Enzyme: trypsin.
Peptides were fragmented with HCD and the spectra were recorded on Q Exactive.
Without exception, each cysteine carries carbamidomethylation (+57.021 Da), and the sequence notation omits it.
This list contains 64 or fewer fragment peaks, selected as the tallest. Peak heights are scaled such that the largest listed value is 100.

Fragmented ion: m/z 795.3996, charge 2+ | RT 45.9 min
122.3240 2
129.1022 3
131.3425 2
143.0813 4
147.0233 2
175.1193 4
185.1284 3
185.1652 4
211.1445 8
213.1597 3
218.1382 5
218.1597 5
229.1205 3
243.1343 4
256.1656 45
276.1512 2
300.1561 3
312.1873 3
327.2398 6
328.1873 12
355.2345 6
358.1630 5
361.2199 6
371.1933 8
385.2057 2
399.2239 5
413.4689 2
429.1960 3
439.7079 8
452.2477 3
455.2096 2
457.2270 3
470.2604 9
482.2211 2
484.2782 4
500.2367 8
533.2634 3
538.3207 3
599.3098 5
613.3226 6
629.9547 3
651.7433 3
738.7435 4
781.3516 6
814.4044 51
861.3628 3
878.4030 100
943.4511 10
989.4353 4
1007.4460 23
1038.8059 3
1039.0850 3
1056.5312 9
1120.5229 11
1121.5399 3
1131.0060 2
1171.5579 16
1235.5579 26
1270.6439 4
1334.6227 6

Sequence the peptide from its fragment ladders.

Precursor m/z 795.3996, charge 2+, neutral mass 1588.785 Da.

The y ladder begins at 19.018 (water plus a proton) and is read from the C-terminus:
y1 175.1193: +156.1015 = R
y3 361.2199: +186.1006 = a gap consistent with S + V
y ion 781.3516: +420.1317 = a stretch of undetermined residues
y ion 878.4030: +97.0514 = P
y ion 1007.4460: +129.0430 = E
y ion 1120.5229: +113.0769 = L/I
y ion 1235.5579: +115.0350 = D
y ion 1334.6227: +99.0648 = V
Remainder from the last y ion to MH+: 255.17 = a gap consistent with R + V

The b series is read from the N-terminus and starts from a proton (1.007):
b2 143.0813: +142.0740 = a mass that would fit A + A
b3 256.1656: +113.0843 = L/I
b4 355.2345: +99.0689 = V
b5 470.2604: +115.0259 = D

That gives {142.0740}LVDLEP{420.1317}{186.1006}R; these steps do not settle the rest. Leu and Ile weigh the same, so both are written L.

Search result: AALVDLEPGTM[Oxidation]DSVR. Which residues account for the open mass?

142.0740 = AA (calculated 142.074)
420.1317 = GTM[Oxidation]D (calculated 420.131)
186.1006 = SV (calculated 186.100)
Whole peptide: calculated 1588.777 Da, measured 1588.785.

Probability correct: 99%
Assignments: 143.0813 = b2+ | 175.1193 = y1+ | 185.1284 = int(AL) | 185.1652 = int(LV-CO) | 213.1597 = int(LV) | 229.1205 = int(DL) | 243.1343 = int(LE) | 256.1656 = b3+ | 327.2398 = a4+ | 328.1873 = int(LVD) | 355.2345 = b4+ | 358.1630 = int(DLE) | 361.2199 = y3+ | 399.2239 = int(ALVD) | 439.7079 = y8++ | 452.2477 = b5-H2O+ | 457.2270 = int(VDLE) | 470.2604 = b5+ | 781.3516 = y7+ | 814.4044 = y8-CH4SO+ | 878.4030 = y8+ | 943.4511 = y9-CH4SO+ | 989.4353 = y9-H2O+ | 1007.4460 = y9+ | 1056.5312 = y10-CH4SO+ | 1120.5229 = y10+ | 1171.5579 = y11-CH4SO+ | 1235.5579 = y11+ | 1334.6227 = y12+